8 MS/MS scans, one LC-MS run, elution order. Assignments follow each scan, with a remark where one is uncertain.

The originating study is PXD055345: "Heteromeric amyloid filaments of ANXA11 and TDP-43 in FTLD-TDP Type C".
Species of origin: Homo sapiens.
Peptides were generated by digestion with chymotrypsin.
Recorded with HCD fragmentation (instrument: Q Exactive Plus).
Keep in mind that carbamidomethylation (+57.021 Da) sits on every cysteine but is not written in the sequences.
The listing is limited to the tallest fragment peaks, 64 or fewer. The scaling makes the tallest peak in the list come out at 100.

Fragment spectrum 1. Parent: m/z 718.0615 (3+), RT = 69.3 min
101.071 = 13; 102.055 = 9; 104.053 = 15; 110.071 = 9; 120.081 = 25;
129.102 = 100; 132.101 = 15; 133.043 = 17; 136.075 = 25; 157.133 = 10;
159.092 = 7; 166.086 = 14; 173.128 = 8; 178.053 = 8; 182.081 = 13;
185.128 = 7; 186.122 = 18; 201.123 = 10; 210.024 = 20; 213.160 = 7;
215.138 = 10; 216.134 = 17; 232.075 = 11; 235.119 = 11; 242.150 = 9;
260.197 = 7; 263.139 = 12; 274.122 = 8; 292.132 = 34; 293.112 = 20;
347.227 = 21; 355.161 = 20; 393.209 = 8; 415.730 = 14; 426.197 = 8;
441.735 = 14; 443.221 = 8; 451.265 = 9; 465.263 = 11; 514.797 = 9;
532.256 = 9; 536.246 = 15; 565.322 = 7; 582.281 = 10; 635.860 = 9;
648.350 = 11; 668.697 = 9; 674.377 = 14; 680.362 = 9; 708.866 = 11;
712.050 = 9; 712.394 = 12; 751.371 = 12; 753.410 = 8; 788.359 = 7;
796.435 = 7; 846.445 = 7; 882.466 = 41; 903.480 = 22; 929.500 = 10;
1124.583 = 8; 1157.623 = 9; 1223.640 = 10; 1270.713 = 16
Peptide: MGKNTGKIVVELPHSVN[Deamidated]SKL - very high, 98%
Share of listed intensity explained: 36%; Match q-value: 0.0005
Explained peaks:
- E immonium, 102.06
- M immonium, 104.05
- H immonium, 110.07
- y1, 132.10
- y2, 260.20
- y3, 347.23
- y7++, 393.21
- b8++, 415.73
- y8++, 441.74
- b9++, 465.26
- b10++, 514.80
- b5, 532.26
- internal PHSVN[Deamidated], 536.25
- b12++, 635.86
- y6, 648.35
- y19+++, 674.38
- parent-H2O+++, 712.05
- parent-NH3+++, 712.39
- b15++, 796.44
- y8, 882.47
- b17++, 903.48
- y10, 1124.58
- b11, 1157.62
- y11, 1223.64
- b12, 1270.71

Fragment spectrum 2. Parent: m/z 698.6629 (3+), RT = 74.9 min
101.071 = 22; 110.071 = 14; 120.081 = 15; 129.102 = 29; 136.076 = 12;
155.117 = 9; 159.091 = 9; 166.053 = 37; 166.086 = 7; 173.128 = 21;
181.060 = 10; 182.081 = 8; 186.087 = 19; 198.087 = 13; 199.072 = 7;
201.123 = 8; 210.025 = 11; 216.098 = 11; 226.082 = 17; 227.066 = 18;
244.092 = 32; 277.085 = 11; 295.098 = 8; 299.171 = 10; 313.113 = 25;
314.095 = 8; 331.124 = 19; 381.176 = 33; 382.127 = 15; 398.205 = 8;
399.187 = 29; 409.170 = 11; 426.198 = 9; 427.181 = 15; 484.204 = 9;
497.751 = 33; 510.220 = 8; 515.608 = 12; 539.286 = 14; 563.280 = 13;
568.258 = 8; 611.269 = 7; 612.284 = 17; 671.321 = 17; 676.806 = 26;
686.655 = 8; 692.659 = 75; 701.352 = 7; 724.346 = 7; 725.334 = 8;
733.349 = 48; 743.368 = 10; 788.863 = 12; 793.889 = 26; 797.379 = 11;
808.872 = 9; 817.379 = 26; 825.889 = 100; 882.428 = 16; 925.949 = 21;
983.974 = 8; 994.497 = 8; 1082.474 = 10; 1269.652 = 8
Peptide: QDSIGQLENDLRNTKSEM[Oxidation] - very high, 99%
Share of listed intensity explained: 69%; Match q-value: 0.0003
Explained peaks:
- a1, 101.07
- y1, 166.05
- internal SI-CO, 173.13
- internal GQ, 186.09
- internal SI, 201.12
- a2, 216.10
- b2-H2O, 226.08
- b2-NH3, 227.07
- b2, 244.09
- y2-H2O, 277.09
- y2, 295.10
- internal IGQ, 299.17
- b3-H2O, 313.11
- b3-NH3, 314.10
- b3, 331.12
- y3, 382.13
- b4-H2O, 426.20
- b4-NH3, 427.18
- b5-NH3, 484.20
- y8++, 497.75
- y4, 510.22
- y5, 611.27
- y10++, 612.28
- y11++, 676.81
- parent-H2O+++, 692.66
- y12-CH4SO++, 701.35
- y12-H2O++, 724.35
- y12++, 733.35
- y13-NH3++, 788.86
- y14-CH4SO++, 793.89
- y13++, 797.38
- y14-NH3++, 817.38
- y14++, 825.89
- y15++, 882.43
- y16++, 925.95
- y8, 994.50
- b10-H2O, 1082.47

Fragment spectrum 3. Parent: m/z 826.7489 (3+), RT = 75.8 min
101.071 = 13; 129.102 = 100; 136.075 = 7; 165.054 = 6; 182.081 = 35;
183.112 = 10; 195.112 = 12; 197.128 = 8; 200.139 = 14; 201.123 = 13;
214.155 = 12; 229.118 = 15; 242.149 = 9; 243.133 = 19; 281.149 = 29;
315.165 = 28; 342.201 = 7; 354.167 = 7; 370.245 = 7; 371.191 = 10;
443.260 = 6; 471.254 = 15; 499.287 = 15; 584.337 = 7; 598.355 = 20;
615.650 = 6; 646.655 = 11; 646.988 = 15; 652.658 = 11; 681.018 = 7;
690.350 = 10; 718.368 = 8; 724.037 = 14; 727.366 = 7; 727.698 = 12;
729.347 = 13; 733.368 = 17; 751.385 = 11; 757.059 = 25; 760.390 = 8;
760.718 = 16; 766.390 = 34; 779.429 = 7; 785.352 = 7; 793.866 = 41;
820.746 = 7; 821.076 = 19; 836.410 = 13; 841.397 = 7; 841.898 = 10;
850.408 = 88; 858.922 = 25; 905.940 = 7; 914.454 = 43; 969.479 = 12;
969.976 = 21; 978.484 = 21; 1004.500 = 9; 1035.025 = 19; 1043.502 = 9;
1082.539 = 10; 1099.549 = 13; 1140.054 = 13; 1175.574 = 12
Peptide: KAN[Deamidated]GVLNTEDREEEIKQIEVY - very high, 99%
Share of listed intensity explained: 63%; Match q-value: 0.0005
Explained peaks:
- Q immonium, 101.07
- Y immonium, 136.08
- y1, 182.08
- b2-NH3, 183.11
- b2, 200.14
- internal EV-CO, 201.12
- internal QI-CO, 214.16
- internal EV, 229.12
- internal QI, 242.15
- internal EI, 243.13
- y2, 281.15
- b3, 315.17
- internal IEV, 342.20
- internal IKQ, 370.25
- internal QIE, 371.19
- a5, 443.26
- b5, 471.25
- internal EIKQ, 499.29
- b6, 584.34
- y11++, 718.37
- b13++, 729.35
- y6, 779.43
- b14-NH3++, 785.35
- b14++, 793.87
- parent-H2O+++, 820.75
- parent-NH3+++, 821.08
- b15-H2O++, 841.40
- b15-NH3++, 841.90
- b15++, 850.41
- b16-NH3++, 905.94
- b16++, 914.45
- b17-H2O++, 969.48
- b17-NH3++, 969.98
- b17++, 978.48
- y16++, 1004.50
- b18++, 1035.03
- b10, 1043.50
- y18++, 1082.54
- b19++, 1099.55
- y19++, 1140.05
- y20++, 1175.57

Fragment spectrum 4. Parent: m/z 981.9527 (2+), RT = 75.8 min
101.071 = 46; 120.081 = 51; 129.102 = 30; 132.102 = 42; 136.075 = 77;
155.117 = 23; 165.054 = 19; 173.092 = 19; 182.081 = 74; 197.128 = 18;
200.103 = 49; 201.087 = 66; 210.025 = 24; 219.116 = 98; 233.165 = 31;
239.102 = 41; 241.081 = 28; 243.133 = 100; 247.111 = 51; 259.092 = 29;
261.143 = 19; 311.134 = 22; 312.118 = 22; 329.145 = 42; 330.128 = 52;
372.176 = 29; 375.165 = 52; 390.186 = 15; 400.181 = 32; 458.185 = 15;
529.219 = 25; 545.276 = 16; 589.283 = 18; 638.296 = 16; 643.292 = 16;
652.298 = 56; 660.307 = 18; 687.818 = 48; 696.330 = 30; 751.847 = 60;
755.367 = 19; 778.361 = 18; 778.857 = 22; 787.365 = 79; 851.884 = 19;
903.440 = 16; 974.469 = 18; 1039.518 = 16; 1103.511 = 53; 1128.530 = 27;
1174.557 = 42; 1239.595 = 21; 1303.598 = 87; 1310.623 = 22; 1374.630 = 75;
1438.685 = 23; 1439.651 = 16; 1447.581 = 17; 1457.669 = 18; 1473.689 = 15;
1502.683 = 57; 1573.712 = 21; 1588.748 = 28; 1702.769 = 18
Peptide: M[Oxidation]VQN[Deamidated]GLSRAEAEAQAEEL - very low, 35%; alternatively anything else - moderate, 65%
Explained peaks:
- Q immonium, 101.07
- y1, 132.10
- internal AE-CO, 173.09
- internal AQ, 200.10
- internal AE, 201.09
- a2, 219.12
- internal EE-H2O, 241.08
- y2-H2O, 243.13
- b2, 247.11
- internal EE, 259.09
- y2, 261.14
- internal EAQ-H2O, 311.13
- internal EAE-H2O, 312.12
- internal EAQ, 329.15
- internal EAE, 330.13
- y3-H2O, 372.18
- b3, 375.17
- y3, 390.19
- internal VQN[Deamidated]G, 400.18
- internal QAEE, 458.19
- y5, 589.28
- y6-NH3, 643.29
- b12++, 652.30
- b6, 660.31
- b13++, 687.82
- b14++, 751.85
- b15-H2O++, 778.36
- b15-NH3++, 778.86
- b15++, 787.37
- b16++, 851.88
- b8, 903.44
- b9, 974.47
- b10-CH4SO, 1039.52
- b10, 1103.51
- b11, 1174.56
- b12-CH4SO, 1239.60
- b12, 1303.60
- b13-CH4SO, 1310.62
- b13, 1374.63
- b14-CH4SO, 1438.69
- b14, 1502.68
- b15, 1573.71
- y15, 1588.75
- b16, 1702.77

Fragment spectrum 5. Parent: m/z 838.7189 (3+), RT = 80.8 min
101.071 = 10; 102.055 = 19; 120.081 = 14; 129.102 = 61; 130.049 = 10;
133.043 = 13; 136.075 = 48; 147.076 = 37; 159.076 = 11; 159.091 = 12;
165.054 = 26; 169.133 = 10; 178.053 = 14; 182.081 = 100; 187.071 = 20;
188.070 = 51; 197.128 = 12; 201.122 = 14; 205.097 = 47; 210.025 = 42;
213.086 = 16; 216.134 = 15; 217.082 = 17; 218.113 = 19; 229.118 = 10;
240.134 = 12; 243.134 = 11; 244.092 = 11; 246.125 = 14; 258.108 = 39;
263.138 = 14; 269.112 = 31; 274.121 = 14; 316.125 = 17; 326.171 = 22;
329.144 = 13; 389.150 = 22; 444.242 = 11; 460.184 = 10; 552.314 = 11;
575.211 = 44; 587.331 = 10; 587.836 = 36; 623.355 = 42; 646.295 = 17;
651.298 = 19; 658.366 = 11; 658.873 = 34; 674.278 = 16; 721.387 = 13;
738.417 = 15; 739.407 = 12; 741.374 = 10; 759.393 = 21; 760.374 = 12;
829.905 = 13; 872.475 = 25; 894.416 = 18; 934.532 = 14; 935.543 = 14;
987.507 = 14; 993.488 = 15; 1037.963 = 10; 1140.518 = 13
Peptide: SKVESDLLDQ[Deamidated]EEM[Oxidation]VDKPDIGSY - moderate, 65%; alternatively SKVESDLLDQEEM[Oxidation]VDKPDIGSY via the M+1 peak - very low, 30%
The 1 Da shift has two readings: isotope or deamidation.
Explained peaks, assuming the first:
- E immonium, 102.06
- Y immonium, 136.08
- y1, 182.08
- b2, 216.13
- y2, 269.11
- internal PDI, 326.17
- b4, 444.24
- b6, 646.30
- y6, 651.30
- b7-H2O, 741.37
- b7, 759.39
- b8, 872.48
- y8, 894.42
- b9, 987.51
- y9, 993.49
- y10, 1140.52

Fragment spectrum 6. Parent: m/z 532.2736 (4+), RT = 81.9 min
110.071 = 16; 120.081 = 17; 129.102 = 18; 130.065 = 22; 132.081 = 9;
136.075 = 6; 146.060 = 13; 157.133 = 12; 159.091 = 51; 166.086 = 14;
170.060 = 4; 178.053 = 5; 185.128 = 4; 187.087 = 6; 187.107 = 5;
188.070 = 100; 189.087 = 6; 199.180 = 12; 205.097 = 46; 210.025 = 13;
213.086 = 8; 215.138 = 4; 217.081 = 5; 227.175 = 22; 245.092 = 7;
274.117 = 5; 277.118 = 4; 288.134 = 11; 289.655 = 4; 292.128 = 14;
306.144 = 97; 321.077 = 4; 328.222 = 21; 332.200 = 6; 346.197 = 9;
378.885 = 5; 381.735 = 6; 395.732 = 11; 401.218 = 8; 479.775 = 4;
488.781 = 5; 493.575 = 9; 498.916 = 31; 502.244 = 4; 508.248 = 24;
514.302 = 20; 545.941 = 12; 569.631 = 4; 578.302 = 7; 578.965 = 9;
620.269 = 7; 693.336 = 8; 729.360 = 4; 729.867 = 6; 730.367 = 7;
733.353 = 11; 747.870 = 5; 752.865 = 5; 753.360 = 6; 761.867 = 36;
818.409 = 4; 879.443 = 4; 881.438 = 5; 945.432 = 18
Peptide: DTAKGM[Oxidation]LPDPKNTHIVVSW via the M+1 peak - very high, 99%
Share of listed intensity explained: 34%; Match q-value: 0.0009
Explained peaks:
- H immonium, 110.07
- W immonium, 159.09
- y1-H2O, 187.09
- a2, 189.09
- y1, 205.10
- b2, 217.08
- y2-H2O, 274.12
- y2, 292.13
- b14+++, 508.25
- b15+++, 545.94
- internal PKNTH, 578.30
- b16+++, 578.97
- b6, 620.27
- b13++, 693.34
- b7, 733.35
- b14-H2O++, 752.87
- b14-NH3++, 753.36
- b14++, 761.87
- b15++, 818.41
- b9-CH4SO, 881.44
- b9, 945.43

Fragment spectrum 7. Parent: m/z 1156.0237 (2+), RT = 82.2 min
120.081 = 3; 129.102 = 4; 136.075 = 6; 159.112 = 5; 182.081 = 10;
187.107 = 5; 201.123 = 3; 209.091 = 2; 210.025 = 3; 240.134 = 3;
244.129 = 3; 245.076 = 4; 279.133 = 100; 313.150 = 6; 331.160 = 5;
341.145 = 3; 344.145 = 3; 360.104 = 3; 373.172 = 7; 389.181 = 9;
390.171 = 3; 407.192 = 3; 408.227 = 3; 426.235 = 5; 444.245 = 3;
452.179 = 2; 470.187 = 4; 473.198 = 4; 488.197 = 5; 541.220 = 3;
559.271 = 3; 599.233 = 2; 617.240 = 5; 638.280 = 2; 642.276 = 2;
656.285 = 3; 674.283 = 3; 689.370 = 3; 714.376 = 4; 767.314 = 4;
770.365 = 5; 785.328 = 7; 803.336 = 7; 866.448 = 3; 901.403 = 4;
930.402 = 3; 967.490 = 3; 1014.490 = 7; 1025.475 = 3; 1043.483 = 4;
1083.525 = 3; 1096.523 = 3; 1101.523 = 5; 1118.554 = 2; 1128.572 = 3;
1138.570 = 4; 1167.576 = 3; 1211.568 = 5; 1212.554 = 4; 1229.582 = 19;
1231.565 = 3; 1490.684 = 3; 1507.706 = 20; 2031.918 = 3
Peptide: SVGSLDDEPGGEAETKMLSQPY via the M+1 peak - very high, 99%
Share of listed intensity explained: 64%; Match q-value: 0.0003
Explained peaks:
- Y immonium, 136.08
- a2, 159.11
- y1, 182.08
- b2, 187.11
- internal SL, 201.12
- b3, 244.13
- internal DE, 245.08
- y2, 279.13
- b4-H2O, 313.15
- b4, 331.16
- internal EPGG, 341.15
- internal LDD, 344.15
- internal DDE, 360.10
- internal GSLD, 373.17
- y3-H2O, 389.18
- y3, 407.19
- b5-H2O, 426.24
- b5, 444.25
- b6, 559.27
- b7-H2O, 656.29
- b8-H2O, 785.33
- b8, 803.34
- y7, 866.45
- y8, 967.49
- y9, 1096.52
- y10, 1167.58
- y14-NH3, 1490.68
- y14, 1507.71
- b20, 2031.92

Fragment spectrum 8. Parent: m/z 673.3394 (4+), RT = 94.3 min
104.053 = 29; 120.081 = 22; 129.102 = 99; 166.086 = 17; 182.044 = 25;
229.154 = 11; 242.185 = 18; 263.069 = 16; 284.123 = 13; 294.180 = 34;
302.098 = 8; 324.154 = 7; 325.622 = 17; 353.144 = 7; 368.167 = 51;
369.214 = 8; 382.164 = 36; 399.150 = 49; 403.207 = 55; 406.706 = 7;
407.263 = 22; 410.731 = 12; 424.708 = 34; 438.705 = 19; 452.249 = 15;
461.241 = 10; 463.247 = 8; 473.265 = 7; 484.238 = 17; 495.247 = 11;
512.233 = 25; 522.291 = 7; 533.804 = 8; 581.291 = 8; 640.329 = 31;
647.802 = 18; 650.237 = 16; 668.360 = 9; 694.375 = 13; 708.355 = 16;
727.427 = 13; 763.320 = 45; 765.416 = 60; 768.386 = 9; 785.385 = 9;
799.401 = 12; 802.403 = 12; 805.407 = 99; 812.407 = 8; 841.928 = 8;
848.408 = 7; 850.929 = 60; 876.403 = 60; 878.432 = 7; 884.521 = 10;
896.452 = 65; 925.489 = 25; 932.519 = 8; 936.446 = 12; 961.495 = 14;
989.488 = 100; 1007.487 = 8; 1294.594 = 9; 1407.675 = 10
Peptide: DM[Oxidation]ACRIILPPEKELAMPGEDLKF via the M+1 peak - very high, 99%
Share of listed intensity explained: 66%; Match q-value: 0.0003
Explained peaks:
- M immonium, 104.05
- F immonium, 120.08
- y1, 166.09
- internal LK, 242.19
- b2, 263.07
- internal PGE, 284.12
- y2, 294.18
- internal GED, 302.10
- internal PPE, 324.15
- b5++, 325.62
- b6++, 382.16
- internal PGED, 399.15
- y7++, 403.21
- y3, 407.26
- b7++, 438.71
- internal PPEK, 452.25
- internal PEKE, 484.24
- b8++, 495.25
- internal PGEDL, 512.23
- y4, 522.29
- internal PPEKE, 581.29
- internal PGEDLK, 640.33
- b5, 650.24
- internal PEKELA, 668.36
- internal PPEKEL, 694.38
- y6, 708.36
- b6, 763.32
- b13++, 785.39
- y14++, 802.40
- y7, 805.41
- b7-CH4SO, 812.41
- b14++, 841.93
- a7, 848.41
- y15++, 850.93
- b7, 876.40
- b8-CH4SO, 925.49
- y8, 936.45
- a8, 961.50
- b8, 989.49
- y9, 1007.49